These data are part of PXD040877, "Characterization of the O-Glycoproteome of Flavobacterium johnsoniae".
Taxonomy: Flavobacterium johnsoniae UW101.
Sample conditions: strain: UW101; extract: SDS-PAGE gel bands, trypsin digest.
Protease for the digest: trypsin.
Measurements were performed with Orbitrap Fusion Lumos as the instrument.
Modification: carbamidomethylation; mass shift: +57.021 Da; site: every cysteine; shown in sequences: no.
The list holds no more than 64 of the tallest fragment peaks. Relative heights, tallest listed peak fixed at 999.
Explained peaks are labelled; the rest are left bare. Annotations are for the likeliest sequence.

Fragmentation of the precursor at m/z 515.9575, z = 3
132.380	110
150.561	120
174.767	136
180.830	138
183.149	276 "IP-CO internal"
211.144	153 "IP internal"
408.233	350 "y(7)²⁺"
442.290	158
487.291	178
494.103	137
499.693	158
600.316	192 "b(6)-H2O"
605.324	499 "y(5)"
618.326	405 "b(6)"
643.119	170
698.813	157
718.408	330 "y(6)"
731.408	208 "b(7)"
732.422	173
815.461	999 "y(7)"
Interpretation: KISMASIPLTNKDK, 90%
Modified residues: none; Chemical formula: C67H120N18O21S; Calculated mass: 1544.8596 Da; Matched intensity: 68%; Neutral mass: 1544.851 Da; Stretches of unproven order: K1-S6, T10-K14